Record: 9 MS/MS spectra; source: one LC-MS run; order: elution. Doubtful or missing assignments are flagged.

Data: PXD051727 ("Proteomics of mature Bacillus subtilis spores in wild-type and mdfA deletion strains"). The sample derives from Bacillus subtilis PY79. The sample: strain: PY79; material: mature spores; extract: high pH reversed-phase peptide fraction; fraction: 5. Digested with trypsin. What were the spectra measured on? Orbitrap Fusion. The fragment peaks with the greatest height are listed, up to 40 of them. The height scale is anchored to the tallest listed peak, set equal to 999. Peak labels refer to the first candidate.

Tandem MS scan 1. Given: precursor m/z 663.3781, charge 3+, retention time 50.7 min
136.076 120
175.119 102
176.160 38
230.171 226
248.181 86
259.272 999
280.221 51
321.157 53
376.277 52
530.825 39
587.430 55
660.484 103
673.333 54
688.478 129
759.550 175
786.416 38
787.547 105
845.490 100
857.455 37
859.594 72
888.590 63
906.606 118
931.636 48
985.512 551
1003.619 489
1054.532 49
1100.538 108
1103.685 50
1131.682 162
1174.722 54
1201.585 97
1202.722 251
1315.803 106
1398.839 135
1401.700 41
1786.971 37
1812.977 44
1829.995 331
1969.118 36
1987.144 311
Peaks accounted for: 136.076 -> Y immonium | 175.119 -> y_1 | 230.171 -> cleaved tag | 321.157 -> y_2-NH3 | 530.825 -> b_6^2 | 587.430 -> b_1 | 660.484 -> a_2 | 673.333 -> y_5 | 688.478 -> b_2 | 759.550 -> a_3 | 786.416 -> y_6 | 787.547 -> b_3 | 857.455 -> y_7 | 888.590 -> b_4 | 985.512 -> y_9 | 1003.619 -> b_5 | 1100.538 -> y_10 | 1103.685 -> a_7 | 1131.682 -> b_7 | 1174.722 -> a_8 | 1201.585 -> y_11 | 1202.722 -> b_8 | 1315.803 -> b_9 | 1398.839 -> b_10-H2O | 1401.700 -> y_13
Peptide call: (+229.16)-K(+229.16)TVTN(+0.98)GAALTAYYR (99%)
Protein match: Surfactin synthase subunit 1 (srfAA, P27206) | Neutral mass: 1987.112 Da

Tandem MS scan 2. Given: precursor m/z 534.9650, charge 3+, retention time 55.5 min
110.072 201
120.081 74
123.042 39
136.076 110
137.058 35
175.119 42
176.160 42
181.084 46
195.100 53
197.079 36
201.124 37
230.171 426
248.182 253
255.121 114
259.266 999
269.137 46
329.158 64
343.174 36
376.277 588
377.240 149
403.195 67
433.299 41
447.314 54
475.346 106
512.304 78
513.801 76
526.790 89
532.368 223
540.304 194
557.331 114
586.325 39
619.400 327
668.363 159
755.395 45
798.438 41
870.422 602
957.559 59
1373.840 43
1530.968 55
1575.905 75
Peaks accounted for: 120.081 -> F immonium | 136.076 -> Y immonium | 201.124 -> internal IS | 230.171 -> cleaved tag | 376.277 -> y_1 | 377.240 -> b_1 | 475.346 -> y_2 | 512.304 -> a_2 | 532.368 -> y_3 | 540.304 -> b_2 | 619.400 -> y_4 | 668.363 -> b_3 | 755.395 -> b_4 | 870.422 -> b_5
Peptide call: (+229.16)-FYQSDISGVK(+229.16) via the M+1 peak (90%)
Protein match: Spore coat polysaccharide biosynthesis protein SpsA (spsA, P39621) | Neutral mass: 1601.873 Da (M+1 peak)

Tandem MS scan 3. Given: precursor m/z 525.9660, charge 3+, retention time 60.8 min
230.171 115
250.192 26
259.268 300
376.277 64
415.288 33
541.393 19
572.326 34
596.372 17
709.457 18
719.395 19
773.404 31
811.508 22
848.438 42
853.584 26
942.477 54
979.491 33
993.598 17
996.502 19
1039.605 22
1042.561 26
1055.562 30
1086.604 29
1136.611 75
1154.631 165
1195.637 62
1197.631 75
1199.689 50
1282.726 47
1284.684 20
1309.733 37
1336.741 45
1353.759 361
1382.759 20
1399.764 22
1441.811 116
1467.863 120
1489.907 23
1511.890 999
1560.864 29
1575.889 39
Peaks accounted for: 230.171 -> cleaved tag | 376.277 -> y_1 | 773.404 -> y_4 | 1086.604 -> y_7 | 1136.611 -> b_8-CH4SO | 1199.689 -> y_8 | 1575.889 -> p
Peptide call: (+229.16)-M(+15.99)LVITPYDK(+229.16) and a sodium ion in place of a proton (+21.982 Da), position not fixed by the fragments (35%) or anything else (65%)
Neutral mass: 1574.876 Da

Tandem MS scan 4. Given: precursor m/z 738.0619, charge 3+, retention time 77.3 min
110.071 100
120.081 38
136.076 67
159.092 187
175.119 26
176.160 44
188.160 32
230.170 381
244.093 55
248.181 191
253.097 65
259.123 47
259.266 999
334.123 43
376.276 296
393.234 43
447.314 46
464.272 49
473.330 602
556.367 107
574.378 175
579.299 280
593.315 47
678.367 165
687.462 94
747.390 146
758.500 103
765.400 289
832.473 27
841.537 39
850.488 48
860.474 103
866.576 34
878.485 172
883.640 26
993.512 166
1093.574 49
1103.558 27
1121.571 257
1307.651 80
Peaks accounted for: 136.076 -> Y immonium | 159.092 -> W immonium | 230.170 -> cleaved tag | 244.093 -> internal N(+0.98)Q | 334.123 -> internal WM(+15.99) | 376.276 -> y_1 | 393.234 -> b_1 | 464.272 -> b_2 | 473.330 -> y_2 | 556.367 -> y_3-H2O | 574.378 -> y_3 | 579.299 -> b_3 | 678.367 -> b_4 | 687.462 -> y_4 | 747.390 -> b_5-H2O | 758.500 -> y_5 | 765.400 -> b_5 | 841.537 -> y_6-CH4SO | 850.488 -> a_6 | 860.474 -> b_6-H2O | 878.485 -> b_6 | 993.512 -> b_7 | 1093.574 -> a_8 | 1103.558 -> b_8-H2O | 1121.571 -> b_8 | 1307.651 -> b_9
Peptide call: (+229.16)-YADVSLN(+0.98)QWM(+15.99)ALTPK(+229.16) (98%)
Protein match: Oxalate decarboxylase OxdD (oxdD, O34767) | Neutral mass: 2211.164 Da

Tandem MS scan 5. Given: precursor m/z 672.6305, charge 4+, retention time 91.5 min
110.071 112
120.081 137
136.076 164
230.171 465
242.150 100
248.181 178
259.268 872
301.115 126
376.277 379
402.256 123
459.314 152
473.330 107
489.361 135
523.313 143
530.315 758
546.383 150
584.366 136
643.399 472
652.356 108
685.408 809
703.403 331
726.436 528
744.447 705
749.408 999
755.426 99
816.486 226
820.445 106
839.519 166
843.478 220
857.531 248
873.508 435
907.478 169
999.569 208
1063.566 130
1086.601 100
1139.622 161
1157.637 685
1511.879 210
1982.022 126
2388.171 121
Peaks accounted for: 230.171 -> cleaved tag | 242.150 -> internal QI | 301.115 -> internal NN(+0.98)A | 402.256 -> b_2 | 459.314 -> y_2-CH4SO | 523.313 -> y_2 | 530.315 -> b_3 | 584.366 -> internal PEK(+229.16) | 643.399 -> b_4 | 652.356 -> y_3 | 685.408 -> y_4-CH4SO | 726.436 -> b_5-H2O | 744.447 -> b_5 | 749.408 -> y_4 | 820.445 -> y_5 | 839.519 -> b_6-H2O | 843.478 -> y_6-CH4SO | 857.531 -> b_6 | 907.478 -> y_6 | 999.569 -> y_8-CH4SO | 1063.566 -> y_8 | 1086.601 -> b_8 | 1139.622 -> b_9-H2O | 1157.637 -> b_9 | 1511.879 -> b_12
Peptide call: (+229.16)-ATQITLNN(+0.98)ALQLIGVSAPEK(+229.16)M(+15.99) (75%) or (+229.16)-ATQITLN(+0.98)NALQLIGVSAPEK(+229.16)M(+15.99) (25%)
These differ only in where the modification sits.
Protein match: Arginine--tRNA ligase (argS, P46906) | Neutral mass: 2686.493 Da

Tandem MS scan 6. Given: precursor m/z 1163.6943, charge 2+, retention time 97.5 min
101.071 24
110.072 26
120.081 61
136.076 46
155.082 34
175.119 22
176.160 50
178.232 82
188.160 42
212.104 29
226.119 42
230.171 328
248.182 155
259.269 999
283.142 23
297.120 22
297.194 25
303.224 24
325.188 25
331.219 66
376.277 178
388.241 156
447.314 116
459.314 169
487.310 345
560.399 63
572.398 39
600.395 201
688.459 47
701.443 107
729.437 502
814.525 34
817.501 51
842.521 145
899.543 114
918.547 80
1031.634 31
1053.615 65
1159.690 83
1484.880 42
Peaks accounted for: 101.071 -> Q immonium | 155.082 -> internal GP | 212.104 -> internal GPG | 230.171 -> cleaved tag | 303.224 -> a_1 | 325.188 -> internal IGPG | 331.219 -> b_1 | 376.277 -> y_1 | 388.241 -> b_2 | 447.314 -> y_2 | 459.314 -> a_3 | 487.310 -> b_3 | 560.399 -> y_3 | 572.398 -> a_4 | 600.395 -> b_4 | 688.459 -> y_4 | 701.443 -> a_5 | 729.437 -> b_5 | 814.525 -> a_6 | 817.501 -> y_5 | 842.521 -> b_6 | 899.543 -> b_7 | 918.547 -> y_6 | 1031.634 -> y_7 | 1053.615 -> b_9 | 1159.690 -> y_9
Peptide call: (+229.16)-TGVIEIGPGIGALTEQLAK(+229.16) via the M+1 peak (99%)
Protein match: Ribosomal RNA small subunit methyltransferase A (rsmA, P37468) | Neutral mass: 2325.374 Da (M+1 peak)

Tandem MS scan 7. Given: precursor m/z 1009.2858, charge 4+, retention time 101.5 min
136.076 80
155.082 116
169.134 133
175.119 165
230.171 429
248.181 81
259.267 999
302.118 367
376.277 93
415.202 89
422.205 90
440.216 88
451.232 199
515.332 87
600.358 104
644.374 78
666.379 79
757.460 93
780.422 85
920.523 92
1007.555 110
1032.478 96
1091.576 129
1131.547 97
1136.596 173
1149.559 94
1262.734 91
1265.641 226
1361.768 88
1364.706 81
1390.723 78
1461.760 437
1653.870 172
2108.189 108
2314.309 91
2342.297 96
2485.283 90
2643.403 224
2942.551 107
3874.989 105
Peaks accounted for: 136.076 -> Y immonium | 175.119 -> y_1 | 230.171 -> cleaved tag | 451.232 -> y_3 | 1091.576 -> y_9 | 1361.768 -> b_8 | 1390.723 -> y_12 | 1653.870 -> b_10 | 2108.189 -> b_12 | 2314.309 -> a_14 | 2342.297 -> b_14 | 2643.403 -> b_16 | 2942.551 -> b_19
Peptide call: (+229.16)-WGEK(+229.16)PSFAYEPK(+229.16)PHWDIADELGILDFER via the M+1 peak (90%)
Protein match: Serine--tRNA ligase (serS, P37464) | Neutral mass: 4033.114 Da (M+1 peak)

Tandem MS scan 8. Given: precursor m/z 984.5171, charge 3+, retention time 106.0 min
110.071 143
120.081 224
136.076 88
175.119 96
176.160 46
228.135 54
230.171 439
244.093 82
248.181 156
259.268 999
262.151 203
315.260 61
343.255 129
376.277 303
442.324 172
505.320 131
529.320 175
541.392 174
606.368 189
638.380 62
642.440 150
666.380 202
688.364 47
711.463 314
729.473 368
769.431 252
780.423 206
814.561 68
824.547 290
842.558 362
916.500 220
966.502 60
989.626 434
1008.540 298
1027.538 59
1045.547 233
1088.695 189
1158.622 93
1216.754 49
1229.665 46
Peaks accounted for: 120.081 -> F immonium | 136.076 -> Y immonium | 228.135 -> internal VQ | 230.171 -> cleaved tag | 244.093 -> internal QD | 315.260 -> a_1 | 343.255 -> b_1 | 376.277 -> y_1 | 442.324 -> b_2 | 505.320 -> y_2 | 541.392 -> b_3 | 606.368 -> y_3 | 642.440 -> b_4 | 711.463 -> b_5-H2O | 729.473 -> b_5 | 769.431 -> y_4 | 814.561 -> a_6 | 824.547 -> b_6-H2O | 842.558 -> b_6 | 916.500 -> y_5 | 989.626 -> b_7 | 1027.538 -> y_6-H2O | 1045.547 -> y_6 | 1088.695 -> b_8 | 1158.622 -> y_7 | 1216.754 -> b_9 | 1229.665 -> y_8
Peptide call: (+229.16)-IVVTSIFVQDQ(+0.98)DM(+15.99)ALEFYTEK(+229.16) (50%) or (+229.16)-IVVTSIFVQDQDM(+15.99)ALEFYTEK(+229.16) via the M+1 peak (35%) or anything else (15%)
The extra dalton could be deamidation or an isotope peak.
Protein match: Uncharacterized protein YurT (yurT, O32161) | Neutral mass: 2950.529 Da

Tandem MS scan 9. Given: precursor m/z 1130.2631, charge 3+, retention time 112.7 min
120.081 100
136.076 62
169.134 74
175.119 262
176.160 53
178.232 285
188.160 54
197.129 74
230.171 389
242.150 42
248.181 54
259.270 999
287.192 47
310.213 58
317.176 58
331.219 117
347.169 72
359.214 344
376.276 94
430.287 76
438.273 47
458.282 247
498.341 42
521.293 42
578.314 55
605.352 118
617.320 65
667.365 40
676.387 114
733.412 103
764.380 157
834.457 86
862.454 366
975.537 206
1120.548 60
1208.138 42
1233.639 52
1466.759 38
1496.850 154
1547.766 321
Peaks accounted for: 120.081 -> F immonium | 136.076 -> Y immonium | 169.134 -> internal PV-CO | 175.119 -> y_1 | 197.129 -> internal PV | 230.171 -> cleaved tag | 242.150 -> internal LQ | 310.213 -> internal LPV | 331.219 -> a_1 | 347.169 -> y_3 | 359.214 -> b_1 | 430.287 -> a_2 | 438.273 -> internal PVLQ | 458.282 -> b_2 | 605.352 -> b_3 | 676.387 -> b_4 | 733.412 -> b_5 | 834.457 -> a_6 | 862.454 -> b_6 | 975.537 -> b_7 | 1547.766 -> y_13
Peptide call: (+229.16)-EVFAGELPVLQLLSDYPRPPVQSFEGDR via the M+1 peak (85%) or anything else (15%)
Protein match: Surfactin synthase subunit 1 (srfAA, P27206) | Neutral mass: 3387.767 Da (M+1 peak)